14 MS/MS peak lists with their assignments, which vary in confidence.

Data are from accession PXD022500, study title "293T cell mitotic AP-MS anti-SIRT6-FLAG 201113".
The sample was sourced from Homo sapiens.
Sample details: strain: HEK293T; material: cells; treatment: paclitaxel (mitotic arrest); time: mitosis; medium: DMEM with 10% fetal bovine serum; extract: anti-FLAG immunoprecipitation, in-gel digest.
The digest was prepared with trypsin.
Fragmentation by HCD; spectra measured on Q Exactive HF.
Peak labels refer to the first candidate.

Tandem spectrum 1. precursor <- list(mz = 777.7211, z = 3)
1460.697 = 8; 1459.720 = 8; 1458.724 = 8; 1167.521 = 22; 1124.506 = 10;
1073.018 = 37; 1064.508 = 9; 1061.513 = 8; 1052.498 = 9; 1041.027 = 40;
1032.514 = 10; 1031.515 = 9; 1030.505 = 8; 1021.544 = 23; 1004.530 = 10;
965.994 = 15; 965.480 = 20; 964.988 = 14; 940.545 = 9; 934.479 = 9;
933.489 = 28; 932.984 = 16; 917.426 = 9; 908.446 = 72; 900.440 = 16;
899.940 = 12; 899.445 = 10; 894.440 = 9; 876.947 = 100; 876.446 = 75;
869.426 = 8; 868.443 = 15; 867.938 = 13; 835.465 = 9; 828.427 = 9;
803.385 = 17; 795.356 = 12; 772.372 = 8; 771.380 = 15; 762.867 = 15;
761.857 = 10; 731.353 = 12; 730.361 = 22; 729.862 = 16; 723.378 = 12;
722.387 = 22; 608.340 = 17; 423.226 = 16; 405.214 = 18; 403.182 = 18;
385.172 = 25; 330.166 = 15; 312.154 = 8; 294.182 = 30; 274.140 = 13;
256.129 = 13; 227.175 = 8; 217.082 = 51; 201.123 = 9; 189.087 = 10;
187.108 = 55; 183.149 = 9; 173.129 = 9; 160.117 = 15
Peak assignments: nothing assigned
Plausible peptides: no confident match

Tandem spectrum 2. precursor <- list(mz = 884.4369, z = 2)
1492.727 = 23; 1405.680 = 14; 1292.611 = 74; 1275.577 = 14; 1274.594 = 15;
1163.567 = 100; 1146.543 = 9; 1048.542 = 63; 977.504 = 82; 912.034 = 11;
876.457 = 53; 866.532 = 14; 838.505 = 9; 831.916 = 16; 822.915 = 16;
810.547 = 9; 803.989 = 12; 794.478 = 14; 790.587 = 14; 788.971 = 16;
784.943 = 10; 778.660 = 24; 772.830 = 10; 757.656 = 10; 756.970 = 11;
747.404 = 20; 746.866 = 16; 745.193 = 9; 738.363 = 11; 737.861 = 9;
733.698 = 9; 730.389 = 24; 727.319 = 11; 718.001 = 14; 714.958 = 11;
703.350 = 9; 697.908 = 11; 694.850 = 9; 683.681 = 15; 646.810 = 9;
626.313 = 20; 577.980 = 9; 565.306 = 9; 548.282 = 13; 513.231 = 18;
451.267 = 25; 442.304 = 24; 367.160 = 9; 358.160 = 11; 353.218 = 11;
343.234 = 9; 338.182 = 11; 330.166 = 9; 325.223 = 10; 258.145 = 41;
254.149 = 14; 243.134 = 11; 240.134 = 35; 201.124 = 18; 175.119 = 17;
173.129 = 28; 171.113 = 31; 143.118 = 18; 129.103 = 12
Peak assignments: nothing assigned
Plausible peptides: no peptide assigned

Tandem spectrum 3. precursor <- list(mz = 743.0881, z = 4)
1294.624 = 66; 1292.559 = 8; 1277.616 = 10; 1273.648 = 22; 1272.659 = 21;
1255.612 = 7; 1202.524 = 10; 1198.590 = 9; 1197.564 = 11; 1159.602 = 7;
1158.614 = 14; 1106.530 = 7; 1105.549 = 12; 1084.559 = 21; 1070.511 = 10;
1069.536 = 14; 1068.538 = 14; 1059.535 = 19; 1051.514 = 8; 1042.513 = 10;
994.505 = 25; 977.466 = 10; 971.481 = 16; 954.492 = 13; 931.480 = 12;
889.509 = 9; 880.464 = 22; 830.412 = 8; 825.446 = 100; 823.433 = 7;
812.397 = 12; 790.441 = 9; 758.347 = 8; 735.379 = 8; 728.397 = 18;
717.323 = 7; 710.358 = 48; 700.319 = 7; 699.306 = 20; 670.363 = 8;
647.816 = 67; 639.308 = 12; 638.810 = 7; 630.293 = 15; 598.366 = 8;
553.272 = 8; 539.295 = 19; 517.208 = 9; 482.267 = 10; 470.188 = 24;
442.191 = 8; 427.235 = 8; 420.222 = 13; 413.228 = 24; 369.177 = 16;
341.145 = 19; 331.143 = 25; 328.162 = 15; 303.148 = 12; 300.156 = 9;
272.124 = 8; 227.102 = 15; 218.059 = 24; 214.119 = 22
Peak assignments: nothing assigned
Plausible peptides: unknown

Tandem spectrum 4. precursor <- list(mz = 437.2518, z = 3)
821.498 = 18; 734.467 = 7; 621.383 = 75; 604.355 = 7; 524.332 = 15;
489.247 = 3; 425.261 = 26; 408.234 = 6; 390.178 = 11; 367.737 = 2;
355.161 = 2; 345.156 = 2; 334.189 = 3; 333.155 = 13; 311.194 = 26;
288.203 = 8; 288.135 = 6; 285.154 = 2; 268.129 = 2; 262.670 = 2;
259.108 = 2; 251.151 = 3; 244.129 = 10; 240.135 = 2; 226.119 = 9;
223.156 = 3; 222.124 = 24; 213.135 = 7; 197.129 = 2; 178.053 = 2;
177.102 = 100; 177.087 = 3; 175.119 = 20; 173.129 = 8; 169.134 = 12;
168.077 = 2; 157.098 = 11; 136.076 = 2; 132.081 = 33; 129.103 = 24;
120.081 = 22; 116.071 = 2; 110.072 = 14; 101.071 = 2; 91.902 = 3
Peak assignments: nothing assigned
Plausible peptides: not identified

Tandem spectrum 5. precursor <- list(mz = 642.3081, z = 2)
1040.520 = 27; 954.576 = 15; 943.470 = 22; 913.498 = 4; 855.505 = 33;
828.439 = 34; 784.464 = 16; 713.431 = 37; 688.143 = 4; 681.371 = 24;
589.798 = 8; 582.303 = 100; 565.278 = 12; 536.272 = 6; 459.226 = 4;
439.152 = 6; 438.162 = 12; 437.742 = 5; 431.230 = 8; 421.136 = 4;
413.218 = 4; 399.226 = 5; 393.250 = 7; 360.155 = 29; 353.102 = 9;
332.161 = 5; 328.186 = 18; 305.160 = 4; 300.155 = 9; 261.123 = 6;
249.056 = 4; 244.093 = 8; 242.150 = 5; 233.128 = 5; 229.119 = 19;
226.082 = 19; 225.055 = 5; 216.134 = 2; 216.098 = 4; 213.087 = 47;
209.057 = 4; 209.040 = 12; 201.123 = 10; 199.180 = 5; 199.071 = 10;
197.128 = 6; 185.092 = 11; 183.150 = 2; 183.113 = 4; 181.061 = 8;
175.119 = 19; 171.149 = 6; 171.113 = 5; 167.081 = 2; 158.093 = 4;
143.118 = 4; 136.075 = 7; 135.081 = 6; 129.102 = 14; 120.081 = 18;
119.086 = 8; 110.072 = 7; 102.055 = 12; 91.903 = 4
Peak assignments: nothing assigned
Plausible peptides: no reliable match

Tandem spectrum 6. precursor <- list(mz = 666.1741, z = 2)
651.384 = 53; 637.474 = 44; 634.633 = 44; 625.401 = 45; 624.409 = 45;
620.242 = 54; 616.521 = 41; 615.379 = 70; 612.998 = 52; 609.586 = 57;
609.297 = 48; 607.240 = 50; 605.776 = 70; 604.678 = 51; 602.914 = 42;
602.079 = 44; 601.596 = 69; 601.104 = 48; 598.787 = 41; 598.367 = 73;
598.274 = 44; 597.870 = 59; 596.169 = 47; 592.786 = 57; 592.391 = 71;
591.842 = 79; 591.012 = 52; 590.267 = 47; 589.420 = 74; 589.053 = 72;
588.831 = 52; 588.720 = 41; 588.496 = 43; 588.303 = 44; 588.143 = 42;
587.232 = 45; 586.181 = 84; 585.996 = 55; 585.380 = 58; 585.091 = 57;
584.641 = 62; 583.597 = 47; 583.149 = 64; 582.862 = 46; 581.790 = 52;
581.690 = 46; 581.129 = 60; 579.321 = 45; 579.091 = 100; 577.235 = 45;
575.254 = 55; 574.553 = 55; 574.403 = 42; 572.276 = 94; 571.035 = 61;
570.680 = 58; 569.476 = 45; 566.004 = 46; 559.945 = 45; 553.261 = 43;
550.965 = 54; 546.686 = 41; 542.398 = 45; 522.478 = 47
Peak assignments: nothing assigned
Plausible peptides: unidentified

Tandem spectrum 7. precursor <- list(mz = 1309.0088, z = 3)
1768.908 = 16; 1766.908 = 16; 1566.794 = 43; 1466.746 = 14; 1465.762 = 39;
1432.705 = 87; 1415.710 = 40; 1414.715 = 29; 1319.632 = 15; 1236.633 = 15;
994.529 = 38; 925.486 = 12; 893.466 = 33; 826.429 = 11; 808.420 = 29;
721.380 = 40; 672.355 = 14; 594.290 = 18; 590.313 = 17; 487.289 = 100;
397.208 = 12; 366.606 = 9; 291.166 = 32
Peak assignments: nothing assigned
Plausible peptides: unknown

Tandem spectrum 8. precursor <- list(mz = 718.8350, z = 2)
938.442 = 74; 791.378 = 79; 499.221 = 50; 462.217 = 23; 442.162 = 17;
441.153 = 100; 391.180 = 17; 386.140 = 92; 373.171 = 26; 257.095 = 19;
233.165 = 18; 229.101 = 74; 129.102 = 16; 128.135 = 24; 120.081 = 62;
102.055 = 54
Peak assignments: nothing assigned
Plausible peptides: unassigned

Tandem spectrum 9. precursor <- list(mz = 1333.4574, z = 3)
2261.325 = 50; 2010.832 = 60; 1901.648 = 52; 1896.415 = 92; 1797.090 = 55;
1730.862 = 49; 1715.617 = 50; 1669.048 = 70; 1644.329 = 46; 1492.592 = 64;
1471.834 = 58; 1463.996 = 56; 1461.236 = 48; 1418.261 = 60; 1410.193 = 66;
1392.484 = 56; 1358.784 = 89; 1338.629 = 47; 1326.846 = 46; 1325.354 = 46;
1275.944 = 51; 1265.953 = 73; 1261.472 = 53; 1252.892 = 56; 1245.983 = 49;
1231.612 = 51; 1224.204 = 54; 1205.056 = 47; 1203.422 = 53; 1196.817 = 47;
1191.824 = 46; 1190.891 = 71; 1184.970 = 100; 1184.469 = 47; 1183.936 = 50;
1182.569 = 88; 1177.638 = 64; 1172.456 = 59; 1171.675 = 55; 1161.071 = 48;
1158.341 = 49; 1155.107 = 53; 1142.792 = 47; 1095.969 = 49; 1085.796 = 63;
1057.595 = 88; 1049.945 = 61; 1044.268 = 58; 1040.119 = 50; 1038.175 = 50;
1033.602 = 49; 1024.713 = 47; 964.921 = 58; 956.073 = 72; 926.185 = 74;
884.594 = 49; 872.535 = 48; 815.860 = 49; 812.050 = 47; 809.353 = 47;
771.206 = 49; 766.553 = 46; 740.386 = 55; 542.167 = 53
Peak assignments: nothing assigned
Plausible peptides: no peptide assigned

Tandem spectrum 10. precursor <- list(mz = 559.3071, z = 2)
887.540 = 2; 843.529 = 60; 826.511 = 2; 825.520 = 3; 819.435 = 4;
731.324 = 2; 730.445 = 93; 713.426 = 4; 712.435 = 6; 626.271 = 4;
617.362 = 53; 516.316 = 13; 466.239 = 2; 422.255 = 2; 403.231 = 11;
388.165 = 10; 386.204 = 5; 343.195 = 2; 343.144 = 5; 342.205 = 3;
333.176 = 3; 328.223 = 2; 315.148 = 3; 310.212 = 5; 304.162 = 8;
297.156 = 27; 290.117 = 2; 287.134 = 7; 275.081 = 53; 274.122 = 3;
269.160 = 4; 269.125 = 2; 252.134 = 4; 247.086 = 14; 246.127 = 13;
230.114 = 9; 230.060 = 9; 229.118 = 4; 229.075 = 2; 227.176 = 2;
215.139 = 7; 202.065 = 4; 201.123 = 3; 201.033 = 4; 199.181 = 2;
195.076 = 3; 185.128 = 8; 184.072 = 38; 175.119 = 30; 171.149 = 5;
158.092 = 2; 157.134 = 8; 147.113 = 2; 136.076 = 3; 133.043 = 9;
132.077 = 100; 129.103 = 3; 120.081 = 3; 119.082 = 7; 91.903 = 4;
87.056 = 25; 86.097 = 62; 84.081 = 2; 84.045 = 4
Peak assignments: nothing assigned
Plausible peptides: none found

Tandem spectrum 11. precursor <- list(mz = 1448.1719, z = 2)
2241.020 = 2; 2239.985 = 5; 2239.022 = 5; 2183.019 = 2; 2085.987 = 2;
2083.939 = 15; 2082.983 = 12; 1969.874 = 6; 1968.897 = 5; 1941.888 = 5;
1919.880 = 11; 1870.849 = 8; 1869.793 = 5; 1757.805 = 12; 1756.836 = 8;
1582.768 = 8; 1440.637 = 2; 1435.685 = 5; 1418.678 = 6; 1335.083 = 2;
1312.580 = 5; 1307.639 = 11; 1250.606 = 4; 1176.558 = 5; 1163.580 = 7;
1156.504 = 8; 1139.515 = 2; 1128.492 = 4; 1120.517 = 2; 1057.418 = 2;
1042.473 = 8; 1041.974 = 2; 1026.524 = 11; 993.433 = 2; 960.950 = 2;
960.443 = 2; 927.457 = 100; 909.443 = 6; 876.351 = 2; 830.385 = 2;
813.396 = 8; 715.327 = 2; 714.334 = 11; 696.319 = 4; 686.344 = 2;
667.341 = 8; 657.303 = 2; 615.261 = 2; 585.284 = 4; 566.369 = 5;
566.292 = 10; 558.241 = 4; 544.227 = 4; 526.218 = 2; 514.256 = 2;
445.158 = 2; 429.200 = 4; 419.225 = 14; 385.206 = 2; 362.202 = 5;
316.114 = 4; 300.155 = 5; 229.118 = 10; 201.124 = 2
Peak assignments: nothing assigned
Plausible peptides: none found

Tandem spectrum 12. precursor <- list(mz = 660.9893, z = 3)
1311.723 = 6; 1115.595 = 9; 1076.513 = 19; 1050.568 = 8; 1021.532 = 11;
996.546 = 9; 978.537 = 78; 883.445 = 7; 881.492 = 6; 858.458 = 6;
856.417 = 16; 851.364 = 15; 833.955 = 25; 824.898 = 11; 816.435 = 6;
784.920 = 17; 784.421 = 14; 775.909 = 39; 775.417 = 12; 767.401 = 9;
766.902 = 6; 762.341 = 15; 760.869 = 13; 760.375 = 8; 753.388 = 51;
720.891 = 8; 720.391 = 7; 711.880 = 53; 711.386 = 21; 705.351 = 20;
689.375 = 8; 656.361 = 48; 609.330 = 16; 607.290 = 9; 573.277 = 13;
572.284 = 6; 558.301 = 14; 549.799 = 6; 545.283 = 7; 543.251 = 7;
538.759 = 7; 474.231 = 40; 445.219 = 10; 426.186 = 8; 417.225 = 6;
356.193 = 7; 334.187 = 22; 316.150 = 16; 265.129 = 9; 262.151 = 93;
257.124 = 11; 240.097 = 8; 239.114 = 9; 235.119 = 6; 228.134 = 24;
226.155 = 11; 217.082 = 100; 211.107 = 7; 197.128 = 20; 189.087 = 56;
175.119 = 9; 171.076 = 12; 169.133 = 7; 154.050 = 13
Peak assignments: nothing assigned
Plausible peptides: no reliable match

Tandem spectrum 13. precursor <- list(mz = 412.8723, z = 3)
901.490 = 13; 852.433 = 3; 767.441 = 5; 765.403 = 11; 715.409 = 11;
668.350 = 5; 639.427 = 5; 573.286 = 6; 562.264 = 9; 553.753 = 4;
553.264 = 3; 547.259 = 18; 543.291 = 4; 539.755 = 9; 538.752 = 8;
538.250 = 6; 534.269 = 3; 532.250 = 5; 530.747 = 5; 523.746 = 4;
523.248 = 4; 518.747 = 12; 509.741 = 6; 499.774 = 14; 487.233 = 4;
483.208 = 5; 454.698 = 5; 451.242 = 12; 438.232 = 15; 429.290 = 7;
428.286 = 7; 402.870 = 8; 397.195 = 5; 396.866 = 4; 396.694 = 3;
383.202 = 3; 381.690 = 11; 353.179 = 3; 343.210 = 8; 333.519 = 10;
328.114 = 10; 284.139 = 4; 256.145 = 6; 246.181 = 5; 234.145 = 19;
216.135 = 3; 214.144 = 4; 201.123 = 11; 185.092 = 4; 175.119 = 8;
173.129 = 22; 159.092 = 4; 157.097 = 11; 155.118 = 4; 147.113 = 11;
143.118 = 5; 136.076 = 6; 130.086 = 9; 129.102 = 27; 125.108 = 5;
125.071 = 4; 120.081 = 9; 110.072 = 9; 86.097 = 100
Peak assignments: nothing assigned
Plausible peptides: unassigned

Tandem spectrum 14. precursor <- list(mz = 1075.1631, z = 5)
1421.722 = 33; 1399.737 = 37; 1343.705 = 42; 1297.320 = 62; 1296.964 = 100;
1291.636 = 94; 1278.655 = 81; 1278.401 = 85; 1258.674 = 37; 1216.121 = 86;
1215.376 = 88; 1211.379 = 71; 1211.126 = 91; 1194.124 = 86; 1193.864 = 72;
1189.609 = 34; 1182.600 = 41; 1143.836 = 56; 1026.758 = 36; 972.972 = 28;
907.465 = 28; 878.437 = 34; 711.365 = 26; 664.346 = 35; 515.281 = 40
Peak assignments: nothing assigned
Plausible peptides: unknown